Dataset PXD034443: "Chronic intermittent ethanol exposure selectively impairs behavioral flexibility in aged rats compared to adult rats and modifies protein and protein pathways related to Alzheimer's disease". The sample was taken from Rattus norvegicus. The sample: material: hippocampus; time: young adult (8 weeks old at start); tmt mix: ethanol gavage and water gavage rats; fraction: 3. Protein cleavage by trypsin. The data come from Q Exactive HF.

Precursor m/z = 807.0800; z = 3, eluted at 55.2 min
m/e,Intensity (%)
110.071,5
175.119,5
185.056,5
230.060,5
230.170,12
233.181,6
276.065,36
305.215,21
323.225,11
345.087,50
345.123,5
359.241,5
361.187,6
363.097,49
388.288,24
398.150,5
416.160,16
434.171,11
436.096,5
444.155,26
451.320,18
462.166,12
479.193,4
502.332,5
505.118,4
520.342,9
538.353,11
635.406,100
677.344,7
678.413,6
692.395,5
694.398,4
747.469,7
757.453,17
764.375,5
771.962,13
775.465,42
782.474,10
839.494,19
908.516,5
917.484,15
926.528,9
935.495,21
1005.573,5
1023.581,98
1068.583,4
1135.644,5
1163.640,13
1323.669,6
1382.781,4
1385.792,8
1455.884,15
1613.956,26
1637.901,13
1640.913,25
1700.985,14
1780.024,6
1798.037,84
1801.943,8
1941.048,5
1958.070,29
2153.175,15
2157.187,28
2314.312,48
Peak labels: 451.32 -> y1 +K(+304.21) | 538.35 -> y2 +S | 635.41 -> y3 +P | 782.47 -> y4 +F | 839.49 -> y5 +G | 926.53 -> y6 +S | 1023.58 -> y7 +P | 1455.88 -> y8 +K(+304.21) | 771.96 -> y9^2 +S | 1613.96 -> y10 +A | 1700.99 -> y11 +S | 1798.04 -> y12 +P | 1958.07 -> y13 +C(+57.02) | 276.07 -> b2 +C(+57.02)D | 363.10 -> b3 +S | 462.17 -> b4 +V | 520.34 -> y2-18 | 908.52 -> y6-18 | 1005.57 -> y7-18 | 1780.02 -> y12-18 | 1941.05 -> y13-17 | 345.09 -> b3-18 | 444.16 -> b4-18 | 434.17 -> a4 | 345.12 -> int(C(+57.02)PS) | 416.16 -> int(C(+57.02)PSA) | 678.41 -> int(SASK(+304.21)) | 775.47 -> int(PSASK(+304.21)) | 305.22 -> whole tag
Peptide: C(+57.02)DSVC(+57.02)PSASK(+304.21)PSGFPSK(+304.21) (prob. 99%)
Formula: C91[13C]14H169N23[15N]4O33S2 | Calculated mass: 2418.2169 Da | Explained intensity: 67% | Cleavages seen: 15 of 16 | Organism: Rattus norvegicus | Residues whose order the peaks leave open: C1-D2